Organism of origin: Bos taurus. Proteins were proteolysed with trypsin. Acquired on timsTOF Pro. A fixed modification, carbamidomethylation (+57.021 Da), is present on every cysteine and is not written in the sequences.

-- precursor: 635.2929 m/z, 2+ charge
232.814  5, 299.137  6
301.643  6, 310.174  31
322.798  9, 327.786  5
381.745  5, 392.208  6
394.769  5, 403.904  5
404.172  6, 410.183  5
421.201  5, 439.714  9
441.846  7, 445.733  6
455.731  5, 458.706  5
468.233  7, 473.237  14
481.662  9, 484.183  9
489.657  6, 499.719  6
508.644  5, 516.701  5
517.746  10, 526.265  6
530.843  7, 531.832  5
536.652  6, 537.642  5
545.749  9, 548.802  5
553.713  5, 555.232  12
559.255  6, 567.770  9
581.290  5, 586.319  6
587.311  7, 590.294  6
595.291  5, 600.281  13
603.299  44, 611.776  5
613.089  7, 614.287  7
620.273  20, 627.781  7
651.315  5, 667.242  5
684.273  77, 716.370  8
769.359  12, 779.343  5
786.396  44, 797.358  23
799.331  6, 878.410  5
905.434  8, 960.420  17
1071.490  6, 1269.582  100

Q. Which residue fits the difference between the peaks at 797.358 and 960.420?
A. The two peaks differ by 163.062; this matches tyrosine (Y), residue mass 163.063.

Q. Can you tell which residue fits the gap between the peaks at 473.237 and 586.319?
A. The gap equals 113.082 and corresponds to leucine or isoleucine (L/I), which has a residue mass of 113.084.

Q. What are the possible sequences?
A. AM(+15.99)QHAEIYYK (0.99)

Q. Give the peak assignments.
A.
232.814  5 [n/a], 299.137  6 [n/a]
301.643  6 [n/a], 310.174  31 [y2]
322.798  9 [n/a], 327.786  5 [n/a]
381.745  5 [n/a], 392.208  6 [n/a]
394.769  5 [n/a], 403.904  5 [n/a]
404.172  6 [n/a], 410.183  5 [n/a]
421.201  5 [n/a], 439.714  9 [n/a]
441.846  7 [n/a], 445.733  6 [n/a]
455.731  5 [n/a], 458.706  5 [n/a]
468.233  7 [n/a], 473.237  14 [y3]
481.662  9 [n/a], 484.183  9 [n/a]
489.657  6 [n/a], 499.719  6 [n/a]
508.644  5 [n/a], 516.701  5 [n/a]
517.746  10 [y8-NH3^2], 526.265  6 [y8^2]
530.843  7 [n/a], 531.832  5 [n/a]
536.652  6 [n/a], 537.642  5 [n/a]
545.749  9 [n/a], 548.802  5 [n/a]
553.713  5 [n/a], 555.232  12 [b5]
559.255  6 [n/a], 567.770  9 [n/a]
581.290  5 [n/a], 586.319  6 [y4]
587.311  7 [n/a], 590.294  6 [n/a]
595.291  5 [n/a], 600.281  13 [n/a]
603.299  44 [p-CH4SO^2], 611.776  5 [n/a]
613.089  7 [n/a], 614.287  7 [n/a]
620.273  20 [b6-CH4SO], 627.781  7 [n/a]
651.315  5 [n/a], 667.242  5 [b6-NH3]
684.273  77 [b6], 716.370  8 [n/a]
769.359  12 [a7], 779.343  5 [b7-H2O]
786.396  44 [y6], 797.358  23 [b7]
799.331  6 [n/a], 878.410  5 [n/a]
905.434  8 [n/a], 960.420  17 [b8]
1071.490  6 [n/a], 1269.582  100 [p]

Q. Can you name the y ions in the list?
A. y2, y3, y4, y6 and y8.

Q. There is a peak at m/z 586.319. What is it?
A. The annotation at m/z 586.319 is y4, which stands for the last 4 residues (IYYK), charge 1+.

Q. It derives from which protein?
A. Polysaccharide biosynthesis domain containing 1 (PBDC1, F1MV85), residues 43 to 52 (other genes whose proteins hold it: 1).